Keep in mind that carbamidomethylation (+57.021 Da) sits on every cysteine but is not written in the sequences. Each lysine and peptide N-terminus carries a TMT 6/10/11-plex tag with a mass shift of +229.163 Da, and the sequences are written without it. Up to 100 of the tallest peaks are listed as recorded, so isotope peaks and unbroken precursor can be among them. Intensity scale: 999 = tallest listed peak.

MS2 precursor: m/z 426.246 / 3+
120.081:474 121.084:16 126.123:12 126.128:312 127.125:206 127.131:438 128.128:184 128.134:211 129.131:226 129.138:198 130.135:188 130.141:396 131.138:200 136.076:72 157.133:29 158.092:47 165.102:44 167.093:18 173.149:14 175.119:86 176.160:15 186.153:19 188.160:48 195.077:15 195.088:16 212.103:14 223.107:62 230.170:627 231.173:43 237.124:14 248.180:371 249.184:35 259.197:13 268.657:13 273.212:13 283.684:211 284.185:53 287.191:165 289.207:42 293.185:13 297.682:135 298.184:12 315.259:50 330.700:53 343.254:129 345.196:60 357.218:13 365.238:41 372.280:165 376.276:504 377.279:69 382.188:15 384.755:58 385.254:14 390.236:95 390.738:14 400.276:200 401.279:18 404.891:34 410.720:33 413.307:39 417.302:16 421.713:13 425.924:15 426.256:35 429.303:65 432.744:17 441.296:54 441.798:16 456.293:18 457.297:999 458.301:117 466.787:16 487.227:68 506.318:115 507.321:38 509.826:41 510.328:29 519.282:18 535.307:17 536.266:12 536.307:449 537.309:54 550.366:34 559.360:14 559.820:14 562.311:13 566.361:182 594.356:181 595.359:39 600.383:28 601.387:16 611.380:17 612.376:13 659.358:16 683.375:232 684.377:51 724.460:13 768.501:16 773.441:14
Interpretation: GIGHFCK [0.99]
Modified residues: only the fixed ones
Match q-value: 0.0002
From protein: L-serine dehydratase/L-threonine deaminase (SDS, P20132)
Protein positions: 44-50
Species: Homo sapiens
Measured neutral mass: 1275.716 Da
Stretches of unproven order: none
Fragment ions: 376.276: y1; 536.307: y2; 268.657: y2++; 683.375: y3; 410.720: y4++; 287.191: b1; 400.276: b2; 457.297: b3; 594.356: b4; 297.682: b4++; 519.282: y2-NH3; 259.197: a1; 372.280: a2; 429.303: a3; 566.361: a4; 167.093: int GH-CO; 195.088: int GH; 120.081: imm F; 230.170: cleaved tag; 126.123: tag reporter; 126.128: tag reporter; 127.125: tag reporter; 127.131: tag reporter; 128.128: tag reporter; 128.134: tag reporter; 129.131: tag reporter; 129.138: tag reporter; 130.135: tag reporter; 130.141: tag reporter; 131.138: tag reporter; 121.084: imm F iso1; 231.173: cleaved tag iso1; 298.184: b4++ iso1; 377.279: y1 iso1; 401.279: b2 iso1; 458.301: b3 iso1; 537.309: y2 iso1; 595.359: b4 iso1; 684.377: y3 iso1

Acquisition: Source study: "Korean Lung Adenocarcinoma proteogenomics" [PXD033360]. Organism(s): Homo sapiens. The sample: material: lung tissue; clinical group: never-smoker lung adenocarcinoma without EGFR or ALK alteration; extract: tryptic peptides, high-pH reversed-phase fraction, global proteome; fraction: 19. Digestion protease: trypsin. Instrument: Q Exactive, HCD.